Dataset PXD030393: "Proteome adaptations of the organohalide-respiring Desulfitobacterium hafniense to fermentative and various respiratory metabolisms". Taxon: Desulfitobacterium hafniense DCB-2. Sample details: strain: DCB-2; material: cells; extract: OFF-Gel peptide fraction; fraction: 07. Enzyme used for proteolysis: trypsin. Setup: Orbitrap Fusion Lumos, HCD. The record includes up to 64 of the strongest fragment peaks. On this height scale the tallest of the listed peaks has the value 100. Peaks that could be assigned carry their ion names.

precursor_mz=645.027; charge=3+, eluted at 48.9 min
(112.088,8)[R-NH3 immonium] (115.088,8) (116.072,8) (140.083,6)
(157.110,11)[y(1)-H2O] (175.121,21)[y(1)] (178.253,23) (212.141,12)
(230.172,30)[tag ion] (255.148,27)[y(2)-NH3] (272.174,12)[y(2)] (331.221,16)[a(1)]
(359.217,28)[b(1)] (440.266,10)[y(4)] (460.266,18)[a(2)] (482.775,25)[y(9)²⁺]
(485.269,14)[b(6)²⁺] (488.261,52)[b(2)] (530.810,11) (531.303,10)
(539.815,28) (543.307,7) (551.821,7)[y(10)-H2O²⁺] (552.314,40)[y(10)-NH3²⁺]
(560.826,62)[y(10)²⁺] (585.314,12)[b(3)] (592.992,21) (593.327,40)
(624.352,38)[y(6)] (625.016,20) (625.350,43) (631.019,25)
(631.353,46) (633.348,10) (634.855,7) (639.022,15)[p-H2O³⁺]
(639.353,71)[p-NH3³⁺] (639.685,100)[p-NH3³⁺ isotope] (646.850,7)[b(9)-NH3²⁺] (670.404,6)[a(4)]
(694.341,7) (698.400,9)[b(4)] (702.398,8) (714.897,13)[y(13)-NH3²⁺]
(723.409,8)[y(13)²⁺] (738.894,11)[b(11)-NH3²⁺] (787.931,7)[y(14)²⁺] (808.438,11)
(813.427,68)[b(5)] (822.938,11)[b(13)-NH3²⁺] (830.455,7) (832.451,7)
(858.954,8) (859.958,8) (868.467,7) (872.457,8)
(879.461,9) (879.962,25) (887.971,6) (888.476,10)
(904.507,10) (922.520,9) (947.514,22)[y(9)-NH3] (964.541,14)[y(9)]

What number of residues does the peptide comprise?
Residue count: 15.

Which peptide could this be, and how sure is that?
1. (tmt)-EEPIDRPSRPSPAPR | 99%

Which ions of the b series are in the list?
b1, b2, b3, b4, b5 and b6.